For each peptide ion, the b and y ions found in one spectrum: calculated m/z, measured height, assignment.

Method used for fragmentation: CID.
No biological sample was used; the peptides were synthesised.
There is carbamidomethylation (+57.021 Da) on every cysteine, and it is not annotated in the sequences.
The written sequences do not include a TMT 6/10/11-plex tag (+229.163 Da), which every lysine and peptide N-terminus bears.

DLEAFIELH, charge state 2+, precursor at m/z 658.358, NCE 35
269.161 [0.15] y2
329.682 [0.01] y5^2
345.197 [0.04] b1
398.203 [0.07] y3
458.281 [0.03] b2
511.287 [0.05] y4
587.324 [0.17] b3
729.393 [0.05] y6
805.429 [0.43] b5
858.436 [0.01] y7
918.513 [0.31] b6
971.520 [0.02] y8
1047.556 [0.90] b7
1160.640 [1.00] b8

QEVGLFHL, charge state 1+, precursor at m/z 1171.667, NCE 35
358.229 [0.03] b1
487.271 [0.19] b2
586.335 [0.23] y5
643.361 [0.34] b4
685.403 [0.06] y6
756.445 [0.65] b5
814.446 [0.07] y7
903.514 [1.00] b6
1040.573 [0.75] b7

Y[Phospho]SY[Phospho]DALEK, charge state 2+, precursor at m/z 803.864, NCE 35
345.223 [0.01] y4^2
376.276 [0.44] y1
473.200 [0.23] b1
505.318 [0.24] y2
560.232 [0.09] b2
618.402 [0.18] y3
689.440 [1.00] y4
918.289 [0.99] b4
989.326 [0.17] b5
1047.496 [0.04] y6
1102.410 [0.18] b6
1134.528 [0.25] y7
1231.452 [0.38] b7